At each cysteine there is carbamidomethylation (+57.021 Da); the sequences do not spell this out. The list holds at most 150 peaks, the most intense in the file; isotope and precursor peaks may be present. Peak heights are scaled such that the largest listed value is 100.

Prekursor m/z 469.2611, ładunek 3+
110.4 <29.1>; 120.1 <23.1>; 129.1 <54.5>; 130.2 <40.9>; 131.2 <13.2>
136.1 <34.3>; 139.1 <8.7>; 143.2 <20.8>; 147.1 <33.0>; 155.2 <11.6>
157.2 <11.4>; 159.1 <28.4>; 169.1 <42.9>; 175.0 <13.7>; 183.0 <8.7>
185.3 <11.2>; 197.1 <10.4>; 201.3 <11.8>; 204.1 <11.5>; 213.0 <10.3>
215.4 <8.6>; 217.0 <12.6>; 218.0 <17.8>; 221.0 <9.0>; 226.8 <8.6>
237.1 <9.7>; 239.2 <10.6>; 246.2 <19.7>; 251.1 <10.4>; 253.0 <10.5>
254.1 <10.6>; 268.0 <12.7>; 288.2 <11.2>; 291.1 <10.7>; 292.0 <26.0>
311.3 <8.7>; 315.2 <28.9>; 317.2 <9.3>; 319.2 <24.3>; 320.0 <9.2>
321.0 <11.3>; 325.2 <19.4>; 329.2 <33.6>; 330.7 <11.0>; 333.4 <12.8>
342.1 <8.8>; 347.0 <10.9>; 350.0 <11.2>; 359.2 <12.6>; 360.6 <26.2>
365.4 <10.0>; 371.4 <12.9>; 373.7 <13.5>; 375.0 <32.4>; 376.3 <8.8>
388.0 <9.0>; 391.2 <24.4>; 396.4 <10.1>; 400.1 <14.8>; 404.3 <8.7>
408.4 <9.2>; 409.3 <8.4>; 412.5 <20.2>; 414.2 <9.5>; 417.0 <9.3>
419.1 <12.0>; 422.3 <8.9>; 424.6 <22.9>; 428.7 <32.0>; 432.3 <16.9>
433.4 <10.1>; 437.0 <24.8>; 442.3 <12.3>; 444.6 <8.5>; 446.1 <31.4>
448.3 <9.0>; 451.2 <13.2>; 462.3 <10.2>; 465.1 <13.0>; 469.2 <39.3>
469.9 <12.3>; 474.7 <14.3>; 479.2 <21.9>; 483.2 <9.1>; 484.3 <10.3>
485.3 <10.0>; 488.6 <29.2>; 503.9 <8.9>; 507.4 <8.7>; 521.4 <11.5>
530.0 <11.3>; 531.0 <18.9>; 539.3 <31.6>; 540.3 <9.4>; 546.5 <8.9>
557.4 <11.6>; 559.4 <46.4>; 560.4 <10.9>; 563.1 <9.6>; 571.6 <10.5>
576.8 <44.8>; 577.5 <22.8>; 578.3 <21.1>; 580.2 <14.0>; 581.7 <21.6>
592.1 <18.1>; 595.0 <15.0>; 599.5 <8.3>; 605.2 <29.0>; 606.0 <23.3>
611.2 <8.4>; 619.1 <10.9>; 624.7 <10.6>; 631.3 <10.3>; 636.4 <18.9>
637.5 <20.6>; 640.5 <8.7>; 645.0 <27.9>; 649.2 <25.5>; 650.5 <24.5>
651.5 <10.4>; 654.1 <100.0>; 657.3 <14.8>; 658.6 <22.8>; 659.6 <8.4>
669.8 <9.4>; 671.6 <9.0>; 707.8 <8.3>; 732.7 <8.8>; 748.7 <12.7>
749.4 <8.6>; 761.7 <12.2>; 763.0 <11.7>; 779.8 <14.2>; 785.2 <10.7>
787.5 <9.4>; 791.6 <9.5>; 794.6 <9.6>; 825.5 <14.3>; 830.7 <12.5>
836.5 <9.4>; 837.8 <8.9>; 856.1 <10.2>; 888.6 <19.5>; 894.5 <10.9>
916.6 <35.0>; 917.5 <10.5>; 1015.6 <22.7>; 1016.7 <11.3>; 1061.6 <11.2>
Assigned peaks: {"147.1": "y1", "246.2": "y2", "317.2": "y3", "446.1": "y4", "559.4": "y5", "787.5": "y7", "916.6": "y8", "1015.6": "y9", "576.8": "y10++", "654.1": "y12++", "197.1": "b2", "254.1": "b3", "391.2": "b4", "375.0": "b7++", "129.1": "y1-H2O", "169.1": "a2", "560.4": "y5 13C", "917.5": "y8 13C", "1016.7": "y9 13C"}
Shortlist:
1. VPGHVEEVLEAVK 0.99
Mods: none; Monoisotopic mass: 1404.7613 Da; Share of listed intensity explained: 23%; Bond coverage: 12 of 12; Neutral mass: 1404.761 Da; Residues the ladder does not order: none

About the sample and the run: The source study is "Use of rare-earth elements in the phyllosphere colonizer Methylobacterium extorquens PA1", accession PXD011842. The specimen is from Methylorubrum extorquens PA1. Recorded for this sample: strain: PA1; material: bacterial cells. enzyme=trypsin. The measurements used Orbitrap Fusion as the mass spectrometer and HCD for fragmentation. Fragment tolerance: 0.5 m/z.